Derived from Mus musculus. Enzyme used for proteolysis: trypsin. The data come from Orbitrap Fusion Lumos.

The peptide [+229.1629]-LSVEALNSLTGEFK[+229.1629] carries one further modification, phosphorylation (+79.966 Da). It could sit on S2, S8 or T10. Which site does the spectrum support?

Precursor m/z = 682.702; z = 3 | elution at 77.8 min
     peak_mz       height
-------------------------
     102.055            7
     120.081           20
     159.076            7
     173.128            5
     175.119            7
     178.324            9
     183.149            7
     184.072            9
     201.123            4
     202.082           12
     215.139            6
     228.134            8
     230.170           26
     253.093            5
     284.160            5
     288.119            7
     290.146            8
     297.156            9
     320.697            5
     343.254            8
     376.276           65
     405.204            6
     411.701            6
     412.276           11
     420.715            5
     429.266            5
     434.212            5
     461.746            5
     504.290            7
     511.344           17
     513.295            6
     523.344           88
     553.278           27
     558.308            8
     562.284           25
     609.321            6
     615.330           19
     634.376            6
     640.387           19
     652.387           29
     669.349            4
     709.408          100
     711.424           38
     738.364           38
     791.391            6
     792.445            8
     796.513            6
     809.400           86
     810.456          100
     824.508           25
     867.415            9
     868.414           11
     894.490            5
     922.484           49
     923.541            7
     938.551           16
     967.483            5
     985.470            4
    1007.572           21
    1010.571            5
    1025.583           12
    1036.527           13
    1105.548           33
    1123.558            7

Fits S2, not S8: b(4) at 738.364, b(5) at 809.400 and b(6) at 922.484. Supporting ion data: b(5) at 809.400, y(5) at 810.456 and b(6) at 922.484. Fit: S2, not T10. Site: S2. Peptide: [+229.1629]-LS[+79.9663]VEALNSLTGEFK[+229.1629].

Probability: 99%
Ion assignments: y(4) at 709.408, y(5) at 810.456, y(2) at 523.344, b(5) at 809.400, y(1) at 376.276, b(6) at 922.484, b(4) at 738.364, b(5)-H3PO4 at 711.424, b(8)-H2O at 1105.548, y(3) at 652.387, tag ion at 230.170, b(6)-H3PO4 at 824.508, immonium F at 120.081, b(4)-H3PO4 at 640.387, b(3)-H3PO4 at 511.344, b(7)-H3PO4 at 938.551, b(7) at 1036.527, b(8)-H3PO4 at 1025.583, internal NS at 202.082, b(2)-H3PO4 at 412.276, internal NS-H2O at 184.072, y(5)-H2O at 792.445, b(1) at 343.254, internal LN at 228.134, immonium E at 102.055, b(8) at 1123.558, internal TGE at 288.119, internal TG at 159.076, y(6) at 923.541, b(5)-H2O at 791.391, b(3) at 609.321, internal LT at 215.139, y(3)-H2O at 634.376, y(7) at 1010.571, a(6) at 894.490, internal SL-CO at 173.128, internal SL at 201.123